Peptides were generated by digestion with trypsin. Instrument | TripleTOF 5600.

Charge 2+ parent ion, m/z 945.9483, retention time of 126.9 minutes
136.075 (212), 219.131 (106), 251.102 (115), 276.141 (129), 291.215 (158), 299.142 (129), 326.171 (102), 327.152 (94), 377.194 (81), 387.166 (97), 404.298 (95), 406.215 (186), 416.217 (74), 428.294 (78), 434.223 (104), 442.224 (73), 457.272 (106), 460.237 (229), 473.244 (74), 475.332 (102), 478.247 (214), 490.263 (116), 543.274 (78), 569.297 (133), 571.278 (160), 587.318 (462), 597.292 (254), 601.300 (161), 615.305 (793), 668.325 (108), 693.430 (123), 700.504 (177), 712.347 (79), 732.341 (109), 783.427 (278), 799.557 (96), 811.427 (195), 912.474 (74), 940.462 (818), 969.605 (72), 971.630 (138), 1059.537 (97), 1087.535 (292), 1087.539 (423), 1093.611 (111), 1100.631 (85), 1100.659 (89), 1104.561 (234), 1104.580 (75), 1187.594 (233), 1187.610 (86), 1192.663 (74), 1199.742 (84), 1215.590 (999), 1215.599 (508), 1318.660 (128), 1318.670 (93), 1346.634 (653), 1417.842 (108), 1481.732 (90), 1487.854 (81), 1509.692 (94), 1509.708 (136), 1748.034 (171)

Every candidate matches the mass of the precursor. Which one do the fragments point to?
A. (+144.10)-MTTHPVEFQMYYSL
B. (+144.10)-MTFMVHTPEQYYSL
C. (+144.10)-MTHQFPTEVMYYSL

A. The matched b and y ions number 11 for A, 4 for B and 5 for C.

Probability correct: 0.99
Peak identities: {"136.075": "imm Y", "219.131": "y2", "326.171": "int(PVE)", "377.194": "b2", "460.237": "b3-18", "478.247": "b3", "597.292": "b4-18", "601.300": "int(PVEFQ)", "615.305": "b4", "712.347": "b5", "732.341": "int(PVEFQM)", "783.427": "a6", "811.427": "b6", "912.474": "a7", "940.462": "b7", "1059.537": "a8", "1087.535": "b8", "1187.594": "a9", "1215.599": "b9", "1346.634": "b10", "1509.692": "b11"}